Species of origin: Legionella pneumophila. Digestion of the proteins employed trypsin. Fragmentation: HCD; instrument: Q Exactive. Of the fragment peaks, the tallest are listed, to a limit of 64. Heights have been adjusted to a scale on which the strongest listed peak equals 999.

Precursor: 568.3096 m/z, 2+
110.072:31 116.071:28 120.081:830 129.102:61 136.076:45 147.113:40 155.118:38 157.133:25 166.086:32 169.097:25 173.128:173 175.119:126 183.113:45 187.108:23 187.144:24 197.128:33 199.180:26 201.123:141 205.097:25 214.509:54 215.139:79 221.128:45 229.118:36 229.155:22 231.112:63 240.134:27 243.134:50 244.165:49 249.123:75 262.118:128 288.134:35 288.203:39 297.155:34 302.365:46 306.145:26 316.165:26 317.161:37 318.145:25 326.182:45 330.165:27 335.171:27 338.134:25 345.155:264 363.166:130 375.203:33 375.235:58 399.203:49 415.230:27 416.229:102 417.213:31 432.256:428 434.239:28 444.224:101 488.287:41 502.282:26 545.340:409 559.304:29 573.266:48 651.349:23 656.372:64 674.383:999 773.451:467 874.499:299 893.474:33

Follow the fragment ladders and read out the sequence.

The precursor sits at m/z 568.3096 with charge 2+, so the neutral mass is 1134.605 Da.

Reading from the C-terminal end, the y series starts at water plus a proton (19.018):
y1 175.119: +156.101 = R
y2 288.203: +113.084 = L/I
y3 375.235: +87.032 = S
y4 432.256: +57.021 = G
y5 545.340: +113.084 = L/I
y6 674.383: +129.043 = E
y7 773.451: +99.068 = V
y8 874.499: +101.048 = T
Step from the last y ion to MH+: 261.11 = a gap (could be F + N, in either order)

For the b series, read from the N-terminus and start from a proton (1.007):
b(n) 262.118: +261.111 = a gap (could be F + N, in either order)
b(n) 363.166: +101.048 = T

Putting the steps together: [261.111 Da]TVELGSLR. This is not a full sequence. L stands for leucine or isoleucine, which have the same mass.

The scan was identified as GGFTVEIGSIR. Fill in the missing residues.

261.111 = GGF (calculated 261.111)
The peptide's calculated mass is 1134.603 Da.

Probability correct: 0.99
Explained peaks: [(674.383, "y6"), (120.081, "Imm-F"), (773.451, "y7"), (432.256, "y4"), (545.340, "y5"), (874.499, "y8"), (345.155, "b4-H2O"), (173.128, "internal TV-CO"), (201.123, "internal TV"), (363.166, "b4"), (262.118, "b3"), (175.119, "y1"), (444.224, "b5-H2O"), (215.139, "internal EI-CO"), (249.123, "internal FT"), (656.372, "y6-H2O"), (231.112, "internal FT-H2O"), (375.235, "y3"), (243.134, "internal EI"), (573.266, "b6-H2O"), (221.128, "internal FT-CO"), (183.113, "internal TV-H2O"), (288.203, "y2"), (229.118, "internal VE"), (288.134, "internal GFT-H2O"), (559.304, "prec-H2O^2+"), (330.165, "internal TVE"), (335.171, "a4"), (415.230, "y4-NH3"), (502.282, "y9-H2O^2+"), (306.145, "internal GFT"), (205.097, "internal GF")]